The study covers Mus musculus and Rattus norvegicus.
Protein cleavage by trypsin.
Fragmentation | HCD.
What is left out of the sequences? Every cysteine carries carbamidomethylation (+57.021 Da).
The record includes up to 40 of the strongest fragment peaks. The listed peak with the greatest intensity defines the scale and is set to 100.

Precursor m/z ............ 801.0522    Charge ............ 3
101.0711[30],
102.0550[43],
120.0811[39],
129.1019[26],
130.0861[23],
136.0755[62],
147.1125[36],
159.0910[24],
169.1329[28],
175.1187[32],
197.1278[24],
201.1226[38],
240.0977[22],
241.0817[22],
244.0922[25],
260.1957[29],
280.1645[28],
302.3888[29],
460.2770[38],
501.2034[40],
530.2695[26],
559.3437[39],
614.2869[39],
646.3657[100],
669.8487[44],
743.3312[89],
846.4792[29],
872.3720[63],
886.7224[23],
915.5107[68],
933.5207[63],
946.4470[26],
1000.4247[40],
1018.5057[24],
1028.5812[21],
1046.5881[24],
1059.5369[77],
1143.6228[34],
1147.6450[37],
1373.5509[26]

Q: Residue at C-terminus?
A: Lysine (K).

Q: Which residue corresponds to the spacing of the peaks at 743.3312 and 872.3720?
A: Subtraction gives 129.0408, which matches the residue mass of glutamate (E) (129.0426).

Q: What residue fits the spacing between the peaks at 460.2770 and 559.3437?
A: The observed gap, 99.0667, agrees with the residue mass of valine (V), 99.0684.

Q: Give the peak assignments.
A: y1 +K (147.1125), y2 +I (260.1957), y4 +AE (460.2770), y5 +V (559.3437), y8 +DQI (915.5107), y10 +DI (1143.6228), b5 (501.2034), b6 +L (614.2869), b7 +E (743.3312), b8 +E (872.3720), b9 +Q (1000.4247), b12 +EED (1373.5509), y1-H2O (129.1019), y1-NH3 (130.0861), Q immonium (101.0711), E immonium (102.0550)

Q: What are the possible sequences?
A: RGDGDLEEQEEDIDQIVAEIK
Assignment confidence: 99%

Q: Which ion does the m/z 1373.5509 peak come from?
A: Assignment for m/z 1373.5509: b12, i.e. the first 12 residues (RGDGDLEEQEED), charge 1+.

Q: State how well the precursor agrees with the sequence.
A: The theoretical value, m/z 801.0504, yields a relative error of +2.3 ppm.

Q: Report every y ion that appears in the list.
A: y1, y2, y4, y5, y8 and y10.